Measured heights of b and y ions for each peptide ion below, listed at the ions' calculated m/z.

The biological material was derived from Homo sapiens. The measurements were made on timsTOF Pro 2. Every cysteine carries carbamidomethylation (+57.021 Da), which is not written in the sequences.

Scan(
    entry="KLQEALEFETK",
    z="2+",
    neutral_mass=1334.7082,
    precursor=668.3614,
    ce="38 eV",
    data={766.398: (100, "y6"), 683.409: (96, "b6"), 242.186: (87, "b2"), 1088.562: (79, "b9"), 1094.536: (66, "y9"), 1207.620: (61, "y10"), 966.478: (58, "y8"), 812.451: (56, "b7"), 959.520: (42, "b8")}
)

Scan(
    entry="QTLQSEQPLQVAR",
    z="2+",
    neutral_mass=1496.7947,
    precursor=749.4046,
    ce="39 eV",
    data={683.420: (100, "y6"), 343.198: (43, "b3"), 471.256: (42, "b4"), 1027.553: (33, "y9"), 345.224: (26, "y3"), 687.331: (26, "b6"), 811.478: (24, "y7"), 246.156: (20, "y2"), 473.283: (20, "y4"), 940.521: (18, "y8"), 1268.696: (18, "y11"), 1155.612: (16, "y10"), 1369.743: (14, "y12"), 586.367: (12, "y5"), 1153.585: (12, "b10"), 1025.526: (11, "b9"), 815.389: (10, "b7")}
)

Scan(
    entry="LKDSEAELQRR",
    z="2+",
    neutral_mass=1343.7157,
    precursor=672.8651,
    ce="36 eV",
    data={573.288: (100, "b5"), 572.363: (66, "y4"), 773.368: (54, "b7"), 644.325: (42, "b6"), 772.442: (26, "y6"), 1170.611: (8, "b10")}
)

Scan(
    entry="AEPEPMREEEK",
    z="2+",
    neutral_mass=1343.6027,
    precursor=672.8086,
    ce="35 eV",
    data={405.198: (100, "y3"), 427.182: (90, "b4"), 918.435: (88, "y7"), 1047.478: (68, "y8"), 1144.530: (59, "y9"), 1198.505: (29, "b10")}
)